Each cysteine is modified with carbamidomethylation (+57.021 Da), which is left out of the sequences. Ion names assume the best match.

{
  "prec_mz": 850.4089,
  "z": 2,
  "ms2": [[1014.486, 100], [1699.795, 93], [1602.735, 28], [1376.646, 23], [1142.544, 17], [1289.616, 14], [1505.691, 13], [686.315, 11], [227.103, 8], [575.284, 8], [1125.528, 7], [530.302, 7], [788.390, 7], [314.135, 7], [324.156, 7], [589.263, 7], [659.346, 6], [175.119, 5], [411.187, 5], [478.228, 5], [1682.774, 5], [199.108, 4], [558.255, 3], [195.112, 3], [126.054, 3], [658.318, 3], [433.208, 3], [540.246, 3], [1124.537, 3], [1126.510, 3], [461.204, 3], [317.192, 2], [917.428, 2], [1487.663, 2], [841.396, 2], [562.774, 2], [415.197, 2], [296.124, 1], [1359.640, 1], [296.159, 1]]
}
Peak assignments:
- y1+, 175.119
- y3+, 317.192
- y6+, 530.302
- y7+, 659.346
- y8+, 788.390
- y9+, 917.428
- y10+, 1014.486
- y11+, 1142.544
- y12+, 1289.616
- y13+, 1376.646
- y14+, 1505.691
- y15+, 1602.735
- b2+, 195.112
- b3+, 324.156
- b4+, 411.187
- b5+, 558.255
- b6+, 686.315
- y11-H2O+, 1124.537
- y11-NH3+, 1125.528
- y11-H2O++, 562.774
- y14-H2O+, 1487.663
- b5-H2O+, 540.246
- a3+, 296.159
- a6+, 658.318
- precursor-H2O++, 841.396
- precursor+, 1699.795
- int(PE-CO), 199.108
- int(PE), 227.103
- int(PES-H2O), 296.124
- int(PES), 314.135
- int(PESF), 461.204
- int(PESFQ), 589.263
Proposed peptide: PPESFQPEEEGGVAAR
Estimated confidence: 0.90
Runners-up: -
Monoisotopic mass: 1698.7849 Da
Error: +10.8 ppm
Cleavages seen: 12 of 15
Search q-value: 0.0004
Neutral mass: 1698.803 Da
Cleavage: one end was not made by the enzyme

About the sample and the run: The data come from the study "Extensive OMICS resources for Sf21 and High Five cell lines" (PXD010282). The study's record names Spodoptera frugiperda and Trichoplusia ni. The sample: strain: High Five; material: cells; extract: tryptic peptides, high pH reversed-phase prefractionated; method: MaxQuant Andromeda peak list, HCD FTMS. Proteins were digested with trypsin. Peaks come from MaxQuant's processed lists, in which most multiply charged fragments are given as 1+.